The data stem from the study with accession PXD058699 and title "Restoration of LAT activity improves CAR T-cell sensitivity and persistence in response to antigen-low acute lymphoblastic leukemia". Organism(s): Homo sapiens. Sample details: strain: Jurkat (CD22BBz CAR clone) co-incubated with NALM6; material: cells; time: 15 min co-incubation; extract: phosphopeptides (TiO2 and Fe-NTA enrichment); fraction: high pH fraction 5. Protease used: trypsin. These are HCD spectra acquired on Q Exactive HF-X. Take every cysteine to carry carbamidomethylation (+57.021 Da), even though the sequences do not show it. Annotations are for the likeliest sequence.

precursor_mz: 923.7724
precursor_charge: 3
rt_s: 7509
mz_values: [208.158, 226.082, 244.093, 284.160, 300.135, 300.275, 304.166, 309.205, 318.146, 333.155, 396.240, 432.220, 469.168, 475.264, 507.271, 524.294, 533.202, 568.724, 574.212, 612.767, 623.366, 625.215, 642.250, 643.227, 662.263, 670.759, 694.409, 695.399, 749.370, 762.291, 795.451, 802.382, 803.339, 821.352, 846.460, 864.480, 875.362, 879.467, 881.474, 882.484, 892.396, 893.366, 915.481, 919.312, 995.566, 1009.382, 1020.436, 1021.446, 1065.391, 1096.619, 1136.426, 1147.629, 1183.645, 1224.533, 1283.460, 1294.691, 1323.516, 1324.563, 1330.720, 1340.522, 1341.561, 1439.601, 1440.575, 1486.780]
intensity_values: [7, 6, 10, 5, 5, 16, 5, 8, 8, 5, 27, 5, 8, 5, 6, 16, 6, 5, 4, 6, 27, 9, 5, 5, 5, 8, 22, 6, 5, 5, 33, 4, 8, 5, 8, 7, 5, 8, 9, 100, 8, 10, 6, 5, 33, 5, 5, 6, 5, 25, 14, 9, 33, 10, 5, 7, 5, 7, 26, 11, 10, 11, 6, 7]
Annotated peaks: 208.158 is y2, 309.205 is y3, 396.240 is y4, 524.294 is y5, 623.366 is y6, 694.409 is y7, 795.451 is y8, 882.484 is y9, 995.566 is y10, 1096.619 is y11, 1183.645 is y12, 1330.720 is y13, 1486.780 is y15, 881.474 is y18++, 244.093 is b2, 574.212 is b5, 1065.391 is b10, 1136.426 is b11, 1340.522 is b13, 1439.601 is b14, 507.271 is y5-NH3, 864.480 is y9-H2O, 226.082 is b2-H2O, 469.168 is b4-H2O, 643.227 is b6-H3PO4, 919.312 is b8-H2O, 304.166 is internal FGV, 333.155 is internal GAFG
Proposed peptide: ENENSS[Phospho]PVAGAFGVFSTISTAVQSTGK[Label:2H(4)]
Match probability: 95%
Other candidates: ENENS[Phospho]SPVAGAFGVFSTISTAVQSTGK[Label:2H(4)], 5%
These differ only in where the modification sits.
Calculated mass: 2768.2844 Da | Share of listed intensity explained: 66% | Cleavages seen: 19 of 26 | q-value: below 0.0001 | Protein match: Protein FAM114A2 (FAM114A2, Q9NRY5) | Residues: 141-167 | Neutral mass: 2768.295 Da | Order not fixed by the main ion series: E1-N2, E3-S5, S6-A9, G26-K27